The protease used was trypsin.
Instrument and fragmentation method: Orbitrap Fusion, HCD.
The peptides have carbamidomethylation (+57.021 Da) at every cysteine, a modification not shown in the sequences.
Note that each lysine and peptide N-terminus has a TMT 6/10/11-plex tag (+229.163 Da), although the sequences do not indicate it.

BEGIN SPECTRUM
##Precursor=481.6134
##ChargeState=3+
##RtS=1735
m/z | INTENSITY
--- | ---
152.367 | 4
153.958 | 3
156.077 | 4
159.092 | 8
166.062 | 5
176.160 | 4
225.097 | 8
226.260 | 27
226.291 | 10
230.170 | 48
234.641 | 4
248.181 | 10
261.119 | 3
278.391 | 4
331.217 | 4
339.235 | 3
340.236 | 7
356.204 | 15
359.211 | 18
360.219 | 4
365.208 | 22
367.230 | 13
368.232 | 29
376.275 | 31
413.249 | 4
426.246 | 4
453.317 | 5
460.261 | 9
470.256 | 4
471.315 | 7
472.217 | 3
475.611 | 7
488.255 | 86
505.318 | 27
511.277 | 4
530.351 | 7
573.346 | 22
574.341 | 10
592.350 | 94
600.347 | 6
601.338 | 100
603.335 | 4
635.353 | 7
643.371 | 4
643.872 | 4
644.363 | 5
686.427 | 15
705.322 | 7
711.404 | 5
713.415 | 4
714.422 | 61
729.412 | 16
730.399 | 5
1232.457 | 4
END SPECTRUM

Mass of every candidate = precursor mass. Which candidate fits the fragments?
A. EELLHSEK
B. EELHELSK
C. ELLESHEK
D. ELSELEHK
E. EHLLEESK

Answer: A

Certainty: confident
Fragment ions: internal HS 225.097, whole tag 230.170, a1 331.217, y4-H2O++ 356.204, b1 359.211, y4++ 365.208, y1 376.275, b5++ 426.246, a2 460.261, precursor-H2O+++ 475.611, b2 488.255, y2 505.318, a3 573.346, y3-H2O 574.341, y3 592.350, b3 601.338, a4 686.427, y4-H2O 711.404, b4 714.422, y4 729.412